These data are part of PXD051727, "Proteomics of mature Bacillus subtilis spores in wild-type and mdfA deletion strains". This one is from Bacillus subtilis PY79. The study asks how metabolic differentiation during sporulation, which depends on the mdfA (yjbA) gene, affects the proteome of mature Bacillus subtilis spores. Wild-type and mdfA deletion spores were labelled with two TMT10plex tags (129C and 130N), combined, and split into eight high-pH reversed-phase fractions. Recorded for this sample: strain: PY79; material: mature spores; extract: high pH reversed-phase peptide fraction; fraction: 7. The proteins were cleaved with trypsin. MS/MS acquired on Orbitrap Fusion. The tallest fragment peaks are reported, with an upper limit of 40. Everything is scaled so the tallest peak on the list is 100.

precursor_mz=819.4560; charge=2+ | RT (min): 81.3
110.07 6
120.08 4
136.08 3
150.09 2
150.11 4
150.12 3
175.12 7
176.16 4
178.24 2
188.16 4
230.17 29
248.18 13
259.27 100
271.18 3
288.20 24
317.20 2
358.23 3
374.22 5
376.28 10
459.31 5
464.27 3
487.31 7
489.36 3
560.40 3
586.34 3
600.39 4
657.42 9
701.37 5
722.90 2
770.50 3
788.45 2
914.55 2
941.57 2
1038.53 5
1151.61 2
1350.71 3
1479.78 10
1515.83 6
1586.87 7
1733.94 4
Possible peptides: {"[TMT6plex]-SGLLGISGFSSDLR": "confident, 99%"}
Modified residues: a TMT 6/10/11-plex tag on the N-terminus; Precursor error: -0.8 ppm; Bonds covered: 9 of 13; Protein: Acetate kinase (ackA, P37877); Organism: Bacillus subtilis; Order taken from the database: S7-G8, F9-D12
Annotated peaks:
110.07 6 ?
120.08 4 immonium F
136.08 3 ?
150.09 2 ?
150.11 4 ?
150.12 3 ?
175.12 7 y1
176.16 4 ?
178.24 2 ?
188.16 4 ?
230.17 29 tag ion
248.18 13 ?
259.27 100 ?
271.18 3 y2-17
288.20 24 y2
317.20 2 b1
358.23 3 ?
374.22 5 b2
376.28 10 ?
459.31 5 a3
464.27 3 ?
487.31 7 b3
489.36 3 ?
560.40 3 ?
586.34 3 ?
600.39 4 b4
657.42 9 b5
701.37 5 ?
722.90 2 ?
770.50 3 b6
788.45 2 ?
914.55 2 b8
941.57 2 ?
1038.53 5 y10
1151.61 2 y11
1350.71 3 b12
1479.78 10 ?
1515.83 6 ?
1586.87 7 ?
1733.94 4 ?